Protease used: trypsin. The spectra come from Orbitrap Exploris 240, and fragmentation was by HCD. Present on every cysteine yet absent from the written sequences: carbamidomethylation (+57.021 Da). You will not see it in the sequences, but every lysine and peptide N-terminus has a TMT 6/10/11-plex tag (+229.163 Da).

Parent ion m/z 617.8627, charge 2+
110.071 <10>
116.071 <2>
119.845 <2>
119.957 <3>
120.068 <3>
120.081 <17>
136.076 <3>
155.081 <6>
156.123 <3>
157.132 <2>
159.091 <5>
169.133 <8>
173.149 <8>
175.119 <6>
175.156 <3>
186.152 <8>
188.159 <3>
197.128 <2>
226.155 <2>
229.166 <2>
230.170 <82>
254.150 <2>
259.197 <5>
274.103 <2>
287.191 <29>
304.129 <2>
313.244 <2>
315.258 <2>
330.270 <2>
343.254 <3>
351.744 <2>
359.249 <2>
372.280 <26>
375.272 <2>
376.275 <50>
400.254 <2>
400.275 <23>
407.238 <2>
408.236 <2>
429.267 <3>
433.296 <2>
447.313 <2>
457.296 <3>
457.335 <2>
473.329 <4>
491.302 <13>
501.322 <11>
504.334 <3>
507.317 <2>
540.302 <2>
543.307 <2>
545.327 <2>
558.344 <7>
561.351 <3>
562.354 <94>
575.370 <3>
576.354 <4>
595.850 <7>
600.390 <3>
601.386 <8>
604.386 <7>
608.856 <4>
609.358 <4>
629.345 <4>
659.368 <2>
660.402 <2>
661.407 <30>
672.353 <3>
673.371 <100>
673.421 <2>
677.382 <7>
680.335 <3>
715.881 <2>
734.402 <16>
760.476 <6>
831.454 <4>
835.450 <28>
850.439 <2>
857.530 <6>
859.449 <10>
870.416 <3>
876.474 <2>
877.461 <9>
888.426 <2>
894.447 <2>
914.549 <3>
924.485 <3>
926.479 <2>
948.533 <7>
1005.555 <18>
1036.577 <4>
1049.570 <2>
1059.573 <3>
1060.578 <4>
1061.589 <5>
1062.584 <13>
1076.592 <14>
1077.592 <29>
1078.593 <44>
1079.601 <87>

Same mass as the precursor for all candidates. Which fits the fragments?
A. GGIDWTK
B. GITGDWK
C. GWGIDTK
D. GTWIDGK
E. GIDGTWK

B
b and y ion matches: 5 for A, 12 for B, 4 for C, 6 for D and 8 for E.

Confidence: secure
Fragment annotation: 673.371 -> b5; 562.354 -> y2; 230.170 -> whole tag; 376.275 -> y1; 287.191 -> b1; 835.450 -> y5; 372.280 -> a2; 400.275 -> b2; 734.402 -> y4; 501.322 -> b3; 859.449 -> b6; 948.533 -> y6; 677.382 -> y3; 558.344 -> b4; 259.197 -> a1; 159.091 -> immonium W; 831.454 -> a6; 473.329 -> a3; 609.358 -> precursor-H2O++ isotope; 608.856 -> precursor-H2O++; 659.368 -> y3-H2O; 545.327 -> y2-NH3; 274.103 -> TGD internal; 359.249 -> y1-NH3